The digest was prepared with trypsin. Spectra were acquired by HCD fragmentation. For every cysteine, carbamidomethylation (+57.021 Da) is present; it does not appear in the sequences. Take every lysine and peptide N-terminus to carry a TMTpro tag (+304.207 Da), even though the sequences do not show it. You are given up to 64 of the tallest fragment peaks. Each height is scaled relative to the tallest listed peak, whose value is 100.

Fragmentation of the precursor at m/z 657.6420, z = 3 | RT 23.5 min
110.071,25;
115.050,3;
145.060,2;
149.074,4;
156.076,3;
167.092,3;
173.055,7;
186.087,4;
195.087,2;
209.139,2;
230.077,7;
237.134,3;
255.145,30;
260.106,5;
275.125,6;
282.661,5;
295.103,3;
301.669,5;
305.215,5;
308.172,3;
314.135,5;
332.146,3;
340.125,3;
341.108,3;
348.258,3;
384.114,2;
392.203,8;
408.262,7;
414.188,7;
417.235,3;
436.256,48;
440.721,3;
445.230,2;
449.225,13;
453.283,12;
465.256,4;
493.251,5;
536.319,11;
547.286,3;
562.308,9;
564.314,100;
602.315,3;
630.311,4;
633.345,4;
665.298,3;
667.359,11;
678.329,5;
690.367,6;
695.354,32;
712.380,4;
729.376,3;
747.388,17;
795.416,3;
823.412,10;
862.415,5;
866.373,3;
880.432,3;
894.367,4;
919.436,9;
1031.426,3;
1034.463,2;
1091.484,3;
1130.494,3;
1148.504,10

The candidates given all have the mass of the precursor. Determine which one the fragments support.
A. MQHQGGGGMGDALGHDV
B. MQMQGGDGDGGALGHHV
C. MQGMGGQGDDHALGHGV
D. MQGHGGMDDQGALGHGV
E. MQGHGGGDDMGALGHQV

MQMQGGDGDGGALGHHV, labeled B.

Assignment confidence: 0.99
Peak labels: {"Imm-H": 110.071, "int. GG": 115.050, "int. GD-CO": 145.060, "int. GH-CO": 167.092, "int. GD": 173.055, "int. QG": 186.087, "int. GH": 195.087, "int. GGD": 230.077, "y2-H2O+": 237.134, "y2+": 255.145, "int. QM": 260.106, "int. HH": 275.125, "intact tag": 305.215, "int. LGH": 308.172, "int. GHH": 332.146, "y3+": 392.203, "a1+": 408.262, "b1+": 436.256, "int. LGHH": 445.230, "y4+": 449.225, "a2+": 536.319, "b2-NH3+": 547.286, "y5+": 562.308, "b2+": 564.314, "y6+": 633.345, "a3+": 667.359, "b3-NH3+": 678.329, "y7+": 690.367, "b3+": 695.354, "y8+": 747.388, "a4+": 795.416, "b4+": 823.412, "y9+": 862.415, "b5+": 880.432, "y10+": 919.436, "y11+": 1034.463, "y12+": 1091.484, "y13-H2O+": 1130.494, "y13+": 1148.504}